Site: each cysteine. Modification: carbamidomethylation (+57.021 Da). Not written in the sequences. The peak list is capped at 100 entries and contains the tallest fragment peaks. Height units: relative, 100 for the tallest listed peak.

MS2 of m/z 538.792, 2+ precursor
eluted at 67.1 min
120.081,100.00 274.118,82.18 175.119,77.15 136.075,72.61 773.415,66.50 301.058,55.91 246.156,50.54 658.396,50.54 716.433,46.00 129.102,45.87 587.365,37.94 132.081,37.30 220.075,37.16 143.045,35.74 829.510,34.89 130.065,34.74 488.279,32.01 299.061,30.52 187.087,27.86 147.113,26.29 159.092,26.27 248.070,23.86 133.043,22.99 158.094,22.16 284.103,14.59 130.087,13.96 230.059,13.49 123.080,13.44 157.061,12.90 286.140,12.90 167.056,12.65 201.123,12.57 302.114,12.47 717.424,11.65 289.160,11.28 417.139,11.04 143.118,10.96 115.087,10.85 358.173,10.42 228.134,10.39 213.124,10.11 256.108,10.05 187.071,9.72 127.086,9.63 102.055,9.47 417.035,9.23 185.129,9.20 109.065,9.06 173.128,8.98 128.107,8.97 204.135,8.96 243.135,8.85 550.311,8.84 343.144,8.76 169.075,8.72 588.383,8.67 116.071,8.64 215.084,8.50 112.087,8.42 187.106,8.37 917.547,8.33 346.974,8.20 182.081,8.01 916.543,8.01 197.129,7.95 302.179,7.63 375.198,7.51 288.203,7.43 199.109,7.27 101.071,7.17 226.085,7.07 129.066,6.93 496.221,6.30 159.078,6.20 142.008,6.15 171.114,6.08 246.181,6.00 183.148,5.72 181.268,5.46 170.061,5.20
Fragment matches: 175.12 y1 | 716.43 y6 | 220.08 a2 | 829.51 y7 | 248.07 b2 | 133.04 a1 | 158.09 y1-NH3 | 230.06 b2-H2O | 102.06 immonium E | 343.14 b3-H2O | 112.09 immonium R-NH3 | 917.55 y8+i | 916.54 y8 | 288.20 y2
Proposed sequence: CSLESVLLR
ID confidence: very high, 98%
Runners-up: n/a
Modified residues: only the fixed ones
Molecular formula: C45H81N13O15S
Theoretical neutral mass: 1075.5696 Da
Bond coverage: 5 of 8
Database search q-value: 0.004
Protein match: glutathione dehydrogenase (ascorbate) (PHATRDRAFT_36641, B7G1X6)
Protein positions: 167-175
Protein's organism: Phaeodactylum tricornutum

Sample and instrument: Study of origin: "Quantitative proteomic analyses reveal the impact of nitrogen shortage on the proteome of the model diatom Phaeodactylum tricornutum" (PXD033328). organism=Phaeodactylum tricornutum. The digestion used trypsin. These are HCD spectra acquired on Q Exactive HF.